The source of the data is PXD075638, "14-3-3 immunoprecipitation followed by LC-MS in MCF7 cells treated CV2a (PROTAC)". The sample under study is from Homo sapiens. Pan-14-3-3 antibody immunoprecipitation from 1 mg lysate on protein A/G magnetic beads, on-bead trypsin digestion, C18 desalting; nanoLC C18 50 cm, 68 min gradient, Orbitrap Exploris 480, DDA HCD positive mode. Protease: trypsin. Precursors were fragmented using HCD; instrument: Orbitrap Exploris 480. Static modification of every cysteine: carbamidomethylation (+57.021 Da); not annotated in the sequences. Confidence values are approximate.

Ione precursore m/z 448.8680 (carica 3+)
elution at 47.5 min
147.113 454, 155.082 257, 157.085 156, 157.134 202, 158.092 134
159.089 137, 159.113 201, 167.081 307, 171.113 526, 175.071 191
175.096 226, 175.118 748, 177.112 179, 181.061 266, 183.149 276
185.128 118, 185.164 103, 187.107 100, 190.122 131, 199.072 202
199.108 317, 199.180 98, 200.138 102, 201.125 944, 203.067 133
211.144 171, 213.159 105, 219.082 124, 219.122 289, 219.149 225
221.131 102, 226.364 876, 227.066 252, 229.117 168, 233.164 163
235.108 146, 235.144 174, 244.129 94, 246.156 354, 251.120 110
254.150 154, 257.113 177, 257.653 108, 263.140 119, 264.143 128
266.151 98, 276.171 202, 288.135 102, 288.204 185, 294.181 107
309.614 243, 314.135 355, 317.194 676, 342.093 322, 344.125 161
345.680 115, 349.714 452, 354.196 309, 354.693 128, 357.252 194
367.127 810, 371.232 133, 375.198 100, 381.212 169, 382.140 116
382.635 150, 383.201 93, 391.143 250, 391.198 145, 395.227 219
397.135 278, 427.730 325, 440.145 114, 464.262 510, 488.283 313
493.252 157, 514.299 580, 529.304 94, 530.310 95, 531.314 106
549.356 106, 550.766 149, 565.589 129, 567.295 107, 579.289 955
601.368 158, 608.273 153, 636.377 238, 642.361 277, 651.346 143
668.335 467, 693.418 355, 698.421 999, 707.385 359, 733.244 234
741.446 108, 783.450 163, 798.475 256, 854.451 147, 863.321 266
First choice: EDDMFKDFAAR
Confidence: very high
Elemental formula: C58H85N15O20S
Calculated mass: 1343.5816 Da
Precursor error: +0.4 ppm
Explained intensity: 25%
Backbone bonds with an ion: 10 of 10
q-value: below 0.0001
Protein match: Liprin-beta-1 (PPFIBP1, Q86W92)
Position in protein: 988-998
Organism: Homo sapiens
Interpreted peaks:
| m/z | ion |
|---|---|
| 175.12 | y1 |
| 246.16 | y2 |
| 317.19 | y3 |
| 464.26 | y4 |
| 579.29 | y5 |
| 707.39 | y6 |
| 354.20 | y6++ |
| 854.45 | y7 |
| 427.73 | y7++ |
| 493.25 | y8++ |
| 550.77 | y9++ |
| 608.27 | y10++ |
| 158.09 | y1-NH3 |
| 345.68 | y6-NH3++ |
| 227.07 | b2-H2O |
| 342.09 | b3-H2O |
| 863.32 | b7-H2O |
| 391.20 | internal-FKD |